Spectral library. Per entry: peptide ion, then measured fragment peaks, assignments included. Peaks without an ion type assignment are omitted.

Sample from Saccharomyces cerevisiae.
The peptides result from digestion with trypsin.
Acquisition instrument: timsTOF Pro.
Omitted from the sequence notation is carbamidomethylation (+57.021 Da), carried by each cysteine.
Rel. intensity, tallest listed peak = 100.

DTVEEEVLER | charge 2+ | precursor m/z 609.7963
298.141; 22 b_3-18 / 304.160; 17 y_2 /
316.149; 11 b_3 / 400.222; 5 y_3-17 /
417.246; 28 y_3 / 443.212; 7 y_7-18^2 /
445.189; 20 b_4 / 492.751; 10 y_8-18^2 /
516.312; 31 y_4 / 543.770; 5 y_9-17^2 /
556.228; 5 b_5-18 / 645.352; 71 y_5 /
756.388; 16 y_6-18 / 774.397; 91 y_6 /
885.432; 7 y_7-18 / 903.436; 100 y_7 /
1002.509; 42 y_8
Reliability: 99%

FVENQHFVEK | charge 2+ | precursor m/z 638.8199
276.153; 7 y_2 / 376.185; 9 b_3 /
451.228; 4 y_7^2 / 471.218; 2 int VENQ /
490.231; 3 b_4 / 506.747; 3 y_8-18^2 /
513.242; 3 int HFVE / 515.750; 4 y_8^2 /
522.290; 8 y_4 / 527.231; 3 int NQHF /
565.286; 9 y_9^2 / 629.814; 6 prec-18^2 /
630.302; 3 prec-17^2 / 659.355; 11 y_5 /
738.312; 2 b_6-17 / 755.344; 5 b_6 /
770.376; 3 y_6-17 / 787.404; 6 y_6 /
1012.489; 3 y_8-18 / 1013.453; 3 y_8-17 /
1030.486; 20 y_8 / 1276.628; 100 prec
Reliability: 99%